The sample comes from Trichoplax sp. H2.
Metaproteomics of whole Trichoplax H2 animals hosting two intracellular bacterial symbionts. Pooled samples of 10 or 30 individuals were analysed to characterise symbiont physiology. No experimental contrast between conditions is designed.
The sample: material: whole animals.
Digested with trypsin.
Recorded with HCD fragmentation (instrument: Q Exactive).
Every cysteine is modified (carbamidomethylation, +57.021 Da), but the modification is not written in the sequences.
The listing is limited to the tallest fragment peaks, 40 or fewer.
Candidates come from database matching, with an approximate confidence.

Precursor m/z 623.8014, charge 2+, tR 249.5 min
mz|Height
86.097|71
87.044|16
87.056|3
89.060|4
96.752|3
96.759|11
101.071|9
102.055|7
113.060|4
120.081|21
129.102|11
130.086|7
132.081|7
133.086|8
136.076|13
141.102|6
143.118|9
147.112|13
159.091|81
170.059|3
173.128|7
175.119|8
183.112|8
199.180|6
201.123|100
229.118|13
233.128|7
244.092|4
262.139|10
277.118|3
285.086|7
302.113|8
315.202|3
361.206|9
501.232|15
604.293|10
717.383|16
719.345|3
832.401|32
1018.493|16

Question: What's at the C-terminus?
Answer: Lysine, K.

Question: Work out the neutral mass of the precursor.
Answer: The neutral mass is 1245.588 Da, from (m/z − 1.00728) × 2.

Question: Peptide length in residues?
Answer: Residue count: 10.

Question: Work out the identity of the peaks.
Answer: y(1) +K = 147.112; y(2) +D = 262.139; y(3) +V = 361.206; y(5) +NE = 604.293; y(6) +L = 717.383; y(7) +D = 832.401; y(8) +W = 1018.493; b(2) +DL = 229.118; y(1)-H2O = 129.102; y(1)-NH3 = 130.086; y(8)-NH3^2+ = 501.232; a(2) = 201.123; internal-NE = 244.092; internal-WD = 302.113; Imm-L/I = 86.097; Imm-N = 87.056; Imm-E = 102.055; Imm-W = 159.091

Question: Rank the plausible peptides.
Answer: DLWDLNEVDK (very high, 99%)

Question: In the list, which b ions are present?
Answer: b2.

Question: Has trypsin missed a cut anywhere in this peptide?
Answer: Zero missed sites.